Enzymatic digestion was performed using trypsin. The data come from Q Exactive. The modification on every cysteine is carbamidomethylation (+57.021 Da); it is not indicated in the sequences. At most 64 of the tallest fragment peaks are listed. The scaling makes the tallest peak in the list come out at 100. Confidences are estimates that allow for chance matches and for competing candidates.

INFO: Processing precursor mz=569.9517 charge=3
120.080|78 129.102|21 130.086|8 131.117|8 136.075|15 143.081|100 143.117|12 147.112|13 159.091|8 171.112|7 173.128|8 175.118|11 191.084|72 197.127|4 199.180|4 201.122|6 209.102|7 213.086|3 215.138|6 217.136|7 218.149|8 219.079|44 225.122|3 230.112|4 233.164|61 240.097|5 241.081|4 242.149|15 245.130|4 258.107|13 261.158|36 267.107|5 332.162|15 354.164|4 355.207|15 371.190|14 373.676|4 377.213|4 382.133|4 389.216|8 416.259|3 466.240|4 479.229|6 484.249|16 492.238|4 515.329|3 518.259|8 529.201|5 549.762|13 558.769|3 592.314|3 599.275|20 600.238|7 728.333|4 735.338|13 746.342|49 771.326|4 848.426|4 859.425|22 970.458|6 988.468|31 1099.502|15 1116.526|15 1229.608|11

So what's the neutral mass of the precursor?
Subtract 1.00728 from the m/z and multiply the result by 3: 1706.833 Da.

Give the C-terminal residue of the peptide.
Lysine, symbol K.

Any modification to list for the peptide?
Negative.

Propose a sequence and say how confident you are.
SMIFLQEIFDEHAK - 0.99

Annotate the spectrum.
y1 147.112
y2 218.149
y3 355.207
y4 484.249
y5 599.275
y6 746.342
y6(2+) 373.676
y7 859.425
y8 988.468
y9 1116.526
y9(2+) 558.769
y10 1229.608
b2 219.079
b3 332.162
b4 479.229
b5 592.314
y1-H2O 129.102
y1-NH3 130.086
y2-NH3 201.122
y4-H2O 466.240
y6-H2O 728.333
y8-H2O 970.458
y9-NH3 1099.502
y9-H2O(2+) 549.762
a2 191.084
internal-HA 209.102
internal-MI-CO 217.136
internal-QE-CO 230.112
internal-IF-CO 233.164
internal-QE-H2O 240.097
internal-LQ 242.149
internal-MI 245.130
internal-QE 258.107
internal-IF 261.158
internal-EH 267.107
internal-LQE 371.190
internal-DEH 382.133
internal-FLQ 389.216
internal-FLQE 518.259
internal-FDEH 529.201
F immonium 120.080

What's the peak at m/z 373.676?
m/z 373.676 represents y6(2+), namely the last 6 residues (FDEHAK), charge 2+.